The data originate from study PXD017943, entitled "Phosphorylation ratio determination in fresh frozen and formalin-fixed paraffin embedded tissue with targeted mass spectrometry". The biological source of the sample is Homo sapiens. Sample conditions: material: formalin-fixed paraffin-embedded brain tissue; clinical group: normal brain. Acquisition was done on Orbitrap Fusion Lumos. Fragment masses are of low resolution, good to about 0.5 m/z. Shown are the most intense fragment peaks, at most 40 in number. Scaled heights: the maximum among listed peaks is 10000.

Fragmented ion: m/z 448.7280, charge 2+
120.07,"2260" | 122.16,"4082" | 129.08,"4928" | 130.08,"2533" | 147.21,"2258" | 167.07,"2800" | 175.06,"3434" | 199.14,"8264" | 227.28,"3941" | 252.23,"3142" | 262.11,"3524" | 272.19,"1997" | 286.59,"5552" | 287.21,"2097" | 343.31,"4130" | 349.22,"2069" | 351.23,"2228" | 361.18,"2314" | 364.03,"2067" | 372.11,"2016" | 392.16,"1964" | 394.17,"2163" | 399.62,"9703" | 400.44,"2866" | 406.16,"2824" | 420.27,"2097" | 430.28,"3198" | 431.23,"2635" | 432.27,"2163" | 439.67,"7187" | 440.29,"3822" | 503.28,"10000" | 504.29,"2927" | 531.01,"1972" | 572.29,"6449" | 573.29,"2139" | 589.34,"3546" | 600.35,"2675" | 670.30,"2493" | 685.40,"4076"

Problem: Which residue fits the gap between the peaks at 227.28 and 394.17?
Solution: The distance between the peaks is 166.89, which fits the residue mass of serine (S) with phosphorylation, 167.00.

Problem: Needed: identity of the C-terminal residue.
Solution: K, lysine.

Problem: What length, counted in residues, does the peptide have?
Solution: A total of 7 residues.

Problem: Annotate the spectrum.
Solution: 129.08 y1-H2O, 147.21 y1, 199.14 a2, 227.28 b2, 252.23 y4^2, 343.31 y6-H3PO4^2, 392.16 y6^2, 394.17 b3, 399.62 p-H3PO4^2, 439.67 p-H2O^2, 503.28 y4, 572.29 y5-H3PO4, 573.29 y5-H3PO4 iso1, 670.30 y5, 685.40 y6-H3PO4

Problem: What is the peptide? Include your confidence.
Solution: LLS(ph)QVEK (confidence 0.95)

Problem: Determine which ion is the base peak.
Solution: The peak at m/z 503.28 belongs to y4, i.e. the last 4 residues (QVEK), charge 1+.

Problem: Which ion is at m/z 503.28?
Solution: The peak at m/z 503.28 comes from y4, that is, the last 4 residues (QVEK), charge 1+.